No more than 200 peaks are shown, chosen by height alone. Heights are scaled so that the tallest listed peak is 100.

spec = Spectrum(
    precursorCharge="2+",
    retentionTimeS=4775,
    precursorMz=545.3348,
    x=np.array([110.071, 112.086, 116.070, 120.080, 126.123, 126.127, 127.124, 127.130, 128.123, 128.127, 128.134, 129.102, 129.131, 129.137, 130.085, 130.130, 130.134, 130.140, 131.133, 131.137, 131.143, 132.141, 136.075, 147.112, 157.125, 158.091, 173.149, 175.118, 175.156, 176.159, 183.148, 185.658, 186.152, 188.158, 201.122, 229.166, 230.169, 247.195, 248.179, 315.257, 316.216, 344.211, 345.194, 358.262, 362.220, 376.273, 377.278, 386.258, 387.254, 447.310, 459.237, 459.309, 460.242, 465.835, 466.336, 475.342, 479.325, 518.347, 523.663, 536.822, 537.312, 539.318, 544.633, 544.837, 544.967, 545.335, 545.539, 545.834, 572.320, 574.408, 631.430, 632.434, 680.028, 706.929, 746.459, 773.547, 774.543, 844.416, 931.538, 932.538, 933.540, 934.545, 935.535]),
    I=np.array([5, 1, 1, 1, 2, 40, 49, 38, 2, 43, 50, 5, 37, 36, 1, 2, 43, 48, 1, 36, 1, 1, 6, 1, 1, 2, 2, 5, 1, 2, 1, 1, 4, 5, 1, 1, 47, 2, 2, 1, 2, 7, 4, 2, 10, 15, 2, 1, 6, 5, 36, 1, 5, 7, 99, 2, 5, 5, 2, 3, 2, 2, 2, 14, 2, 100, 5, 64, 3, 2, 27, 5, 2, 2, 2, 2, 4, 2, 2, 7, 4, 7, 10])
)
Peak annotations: {"112.086": "immonium R-NH3", "126.123": "tag reporter", "126.127": "tag reporter", "127.124": "tag reporter", "127.130": "tag reporter", "128.123": "tag reporter", "128.127": "tag reporter", "128.134": "tag reporter", "129.131": "tag reporter", "129.137": "tag reporter", "130.130": "tag reporter", "130.134": "tag reporter", "130.140": "tag reporter", "131.133": "tag reporter", "131.137": "tag reporter", "131.143": "tag reporter", "132.141": "tag reporter 13C", "230.169": "cleaved tag", "316.216": "y4 2+", "358.262": "y1-H2O", "376.273": "y1", "377.278": "y1 13C", "447.310": "y2", "459.237": "b3", "460.242": "b3 13C", "518.347": "y3", "536.822": "parent-NH3 2+", "545.335": "parent 2+", "545.834": "parent 2+ 13C", "572.320": "b4", "631.430": "y4", "632.434": "y4 13C"}
Leading candidate: [Acetyl]-M[Oxidation]LRLAAK[TMT6plex] (98%)
Formula: C45[13C]4H89N12[15N]O12S
Calculated mass: 1088.6579 Da
Explained intensity: 73%
Bond coverage: 4 of 6
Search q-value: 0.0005
Precursor neutral mass: 1088.655 Da

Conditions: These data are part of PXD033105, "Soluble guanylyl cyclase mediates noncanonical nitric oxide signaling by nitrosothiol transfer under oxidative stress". The study's record names Mus musculus and Rattus norvegicus. The proteins were cleaved with trypsin. MS/MS acquired on Q Exactive HF.